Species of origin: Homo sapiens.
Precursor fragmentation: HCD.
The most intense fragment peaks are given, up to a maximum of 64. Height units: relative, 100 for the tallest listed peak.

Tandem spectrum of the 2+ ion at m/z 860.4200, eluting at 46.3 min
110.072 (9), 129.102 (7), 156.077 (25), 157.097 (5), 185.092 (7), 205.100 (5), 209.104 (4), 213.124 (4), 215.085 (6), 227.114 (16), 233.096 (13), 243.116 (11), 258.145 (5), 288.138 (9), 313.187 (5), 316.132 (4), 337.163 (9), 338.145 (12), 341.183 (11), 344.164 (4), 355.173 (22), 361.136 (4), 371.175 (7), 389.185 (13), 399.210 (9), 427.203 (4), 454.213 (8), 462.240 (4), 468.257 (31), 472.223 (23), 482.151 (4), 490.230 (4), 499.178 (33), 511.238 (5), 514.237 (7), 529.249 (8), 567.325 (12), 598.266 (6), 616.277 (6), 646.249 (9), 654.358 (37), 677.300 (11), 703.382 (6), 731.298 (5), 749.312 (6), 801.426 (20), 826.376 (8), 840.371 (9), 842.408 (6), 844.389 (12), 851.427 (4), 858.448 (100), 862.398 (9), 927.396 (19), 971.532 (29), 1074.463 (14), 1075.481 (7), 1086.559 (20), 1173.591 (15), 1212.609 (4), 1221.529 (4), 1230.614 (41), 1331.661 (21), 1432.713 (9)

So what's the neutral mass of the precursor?
The value is 1718.825 Da, the product of (m/z − 1.00728) and 2.

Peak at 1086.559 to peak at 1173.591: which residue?
They sit 87.032 apart, and that matches serine (S) (residue mass 87.032).

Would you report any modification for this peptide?
No modification to report.

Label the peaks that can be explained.
* 110.072 = immonium H
* 129.102 = a2
* 156.077 = y1
* 157.097 = b2
* 205.100 = int MT-28
* 209.104 = y2-18
* 215.085 = int MT-18
* 227.114 = y2
* 233.096 = int MT
* 288.138 = b3
* 313.187 = int IQA
* 337.163 = y3-18
* 338.145 = y3-17
* 355.173 = y3
* 361.136 = int TGSD
* 371.175 = b4-18
* 389.185 = b4
* 462.240 = a5
* 468.257 = y4
* 472.223 = b5-18
* 490.230 = b5
* 529.249 = b6-18
* 567.325 = y5
* 616.277 = b7-18
* 654.358 = y6
* 731.298 = b8-18
* 749.312 = b8
* 801.426 = y7
* 844.389 = b9-18
* 858.448 = y8
* 862.398 = b9
* 971.532 = y9
* 1086.559 = y10
* 1173.591 = y11
* 1212.609 = y12-18
* 1230.614 = y12
* 1331.661 = y13
* 1432.713 = y14

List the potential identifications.
  GVMTTGSDIGFSVIQAH (very strong, 99%)

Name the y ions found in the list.
y1, y2, y3, y4, y5, y6, y7, y8, y9, y10, y11, y12, y13 and y14.

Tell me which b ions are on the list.
b2, b3, b4, b5, b8 and b9.

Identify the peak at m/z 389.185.
Identity of m/z 389.185: b4 - the first 4 residues (GVMT), charge 1+.

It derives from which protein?
Nuclear pore membrane glycoprotein 210 (NUP210, Q8TEM1), residues 501 to 517.